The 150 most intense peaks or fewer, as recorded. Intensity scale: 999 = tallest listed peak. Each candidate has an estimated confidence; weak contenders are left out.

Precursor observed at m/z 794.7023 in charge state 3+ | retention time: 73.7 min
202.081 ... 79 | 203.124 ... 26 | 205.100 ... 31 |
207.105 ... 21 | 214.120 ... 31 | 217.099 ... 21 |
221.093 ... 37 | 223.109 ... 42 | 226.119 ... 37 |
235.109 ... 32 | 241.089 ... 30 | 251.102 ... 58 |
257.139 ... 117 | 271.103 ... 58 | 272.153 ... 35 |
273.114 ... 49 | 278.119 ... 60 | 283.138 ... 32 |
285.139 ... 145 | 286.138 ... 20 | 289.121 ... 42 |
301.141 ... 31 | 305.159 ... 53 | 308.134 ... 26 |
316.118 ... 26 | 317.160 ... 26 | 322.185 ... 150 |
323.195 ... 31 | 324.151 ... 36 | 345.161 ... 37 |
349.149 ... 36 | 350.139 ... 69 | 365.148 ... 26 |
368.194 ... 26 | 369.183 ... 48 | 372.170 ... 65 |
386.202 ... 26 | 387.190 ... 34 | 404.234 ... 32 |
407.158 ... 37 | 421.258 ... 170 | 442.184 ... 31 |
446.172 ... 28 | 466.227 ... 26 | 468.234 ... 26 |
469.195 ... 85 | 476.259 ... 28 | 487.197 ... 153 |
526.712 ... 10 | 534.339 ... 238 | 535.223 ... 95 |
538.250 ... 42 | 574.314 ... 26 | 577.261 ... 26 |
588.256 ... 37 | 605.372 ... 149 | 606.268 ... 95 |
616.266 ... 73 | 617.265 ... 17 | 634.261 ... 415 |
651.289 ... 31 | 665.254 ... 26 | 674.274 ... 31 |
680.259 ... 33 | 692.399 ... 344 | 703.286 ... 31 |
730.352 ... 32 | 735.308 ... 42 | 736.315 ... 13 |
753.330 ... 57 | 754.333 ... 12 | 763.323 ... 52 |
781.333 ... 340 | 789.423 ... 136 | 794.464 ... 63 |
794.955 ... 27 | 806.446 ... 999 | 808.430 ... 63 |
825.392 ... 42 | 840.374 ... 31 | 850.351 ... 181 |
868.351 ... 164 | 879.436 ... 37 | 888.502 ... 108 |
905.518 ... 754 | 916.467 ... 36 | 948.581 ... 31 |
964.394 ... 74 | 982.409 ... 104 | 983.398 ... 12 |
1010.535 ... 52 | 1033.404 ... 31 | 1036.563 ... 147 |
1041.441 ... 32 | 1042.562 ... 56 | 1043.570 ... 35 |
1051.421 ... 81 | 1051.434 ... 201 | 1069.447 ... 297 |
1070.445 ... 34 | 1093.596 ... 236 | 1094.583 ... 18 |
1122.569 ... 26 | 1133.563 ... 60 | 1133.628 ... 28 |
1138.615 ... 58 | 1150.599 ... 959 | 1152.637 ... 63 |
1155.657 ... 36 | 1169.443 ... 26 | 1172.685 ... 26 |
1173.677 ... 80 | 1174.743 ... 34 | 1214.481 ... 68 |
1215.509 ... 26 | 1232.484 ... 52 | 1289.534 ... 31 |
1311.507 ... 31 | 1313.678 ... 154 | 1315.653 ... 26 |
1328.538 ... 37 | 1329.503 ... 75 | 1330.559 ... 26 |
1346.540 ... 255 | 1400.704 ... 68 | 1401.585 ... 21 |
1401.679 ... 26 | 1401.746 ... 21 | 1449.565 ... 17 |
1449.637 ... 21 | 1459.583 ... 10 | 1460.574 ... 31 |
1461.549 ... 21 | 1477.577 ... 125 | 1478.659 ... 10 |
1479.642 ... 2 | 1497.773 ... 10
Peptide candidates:
1. HFSDFFSNSYGGMVNSALVFR [high]
Modified residues: none | Formula: C109H152N28O31S | Theoretical neutral mass: 2381.0899 Da | Mass error: -2.0 ppm | Residues whose order the peaks leave open: H1-F2, F20-R21
Ions assigned: 322.185 y2, 421.258 y3, 534.339 y4, 605.372 y5, 692.399 y6, 806.446 y7, 905.518 y8, 1036.563 y9, 1093.596 y10, 1150.599 y11, 1313.678 y12, 1400.704 y13, 285.139 b2, 372.170 b3, 487.197 b4, 634.261 b5, 781.333 b6, 868.351 b7, 982.409 b8, 1069.447 b9, 535.223 b9++, 1232.484 b10, 1289.534 b11, 1346.540 b12, 1477.577 b13, 305.159 y2-NH3, 404.234 y3-NH3, 789.423 y7-NH3, 888.502 y8-NH3, 1133.563 y11-NH3, 763.323 b6-H2O, 850.351 b7-H2O, 964.394 b8-H2O, 1051.421 b9-H2O, 526.712 b9-NH3++, 1214.481 b10-H2O, 1328.538 b12-H2O, 1329.503 b12-NH3, 665.254 b12-NH3++, 1459.583 b13-H2O, 1460.574 b13-NH3, 257.139 a2, 606.268 a5, 840.374 a7, 1041.441 a9, 202.081 internal SN, 214.120 internal VN, 217.099 internal FS-H2O, 221.093 internal YG, 223.109 internal SY-CO, 235.109 internal FS, 251.102 internal SY, 345.161 internal MVN, 349.149 internal FSN, 365.148 internal NSY, 386.202 internal NSAL, 1070.445 b9 isotope

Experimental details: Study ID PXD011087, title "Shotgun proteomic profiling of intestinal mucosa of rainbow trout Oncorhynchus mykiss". Taxon: Oncorhynchus mykiss. Experimental condition: material: posterior intestinal mucosa; treatment: mock exposure (sterile tryptic soya broth); time: 3 days post exposure; extract: FASP tryptic digest. The proteins had been digested by trypsin. MS instrument: TripleTOF 5600.